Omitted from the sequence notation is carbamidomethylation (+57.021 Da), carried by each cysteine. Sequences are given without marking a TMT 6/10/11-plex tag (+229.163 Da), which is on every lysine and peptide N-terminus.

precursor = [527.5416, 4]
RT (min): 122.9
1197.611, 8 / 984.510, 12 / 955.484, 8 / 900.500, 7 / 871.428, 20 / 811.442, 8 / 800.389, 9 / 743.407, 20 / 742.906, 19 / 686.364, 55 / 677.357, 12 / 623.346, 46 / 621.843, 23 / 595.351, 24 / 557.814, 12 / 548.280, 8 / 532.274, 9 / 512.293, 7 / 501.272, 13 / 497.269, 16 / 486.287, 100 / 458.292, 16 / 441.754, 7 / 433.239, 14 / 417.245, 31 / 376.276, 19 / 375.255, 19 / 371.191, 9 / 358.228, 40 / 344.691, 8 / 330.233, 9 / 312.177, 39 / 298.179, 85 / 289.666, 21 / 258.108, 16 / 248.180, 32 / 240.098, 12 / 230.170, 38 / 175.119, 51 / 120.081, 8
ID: QQHIEQLLAERDLER
Probability correct: 0.99
Also possible: none found
Molecular formula: C87[13C]4H152N27[15N]O29
Monoisotopic mass: 2106.1385 Da
Error: -0.6 ppm
Matched intensity: 75%
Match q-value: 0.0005
Precursor neutral mass: 2106.137 Da
Residues whose order the peaks leave open: L8-E10, L13-E14
Explained peaks: 175.119 (y1), 230.170 (tag ion), 240.098 (internal EQ-18), 258.108 (internal EQ), 312.177 (b3(2+)), 330.233 (a1), 344.691 (y5(2+)), 358.228 (b1), 371.191 (internal IEQ), 417.245 (y3), 433.239 (b5(2+)), 458.292 (a2), 486.287 (b2), 497.269 (b6(2+)), 501.272 (y8(2+)), 532.274 (y4), 557.814 (y9(2+)), 595.351 (a3), 621.843 (y10(2+)), 623.346 (b3), 677.357 (y11-18(2+)), 686.364 (y11(2+)), 742.906 (y12(2+)), 743.407 (y12(2+) isotope), 800.389 (y6-17), 811.442 (y13(2+)), 871.428 (y7-17), 984.510 (y8-17)

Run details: Species of origin: Homo sapiens. Experimental condition: material: lung tissue; clinical group: never-smoker lung adenocarcinoma without EGFR or ALK alteration; extract: tryptic peptides, high-pH reversed-phase fraction, global proteome; fraction: 7. Proteolysis was carried out with trypsin. The fragmentation method was HCD, and the measurements were made on Q Exactive.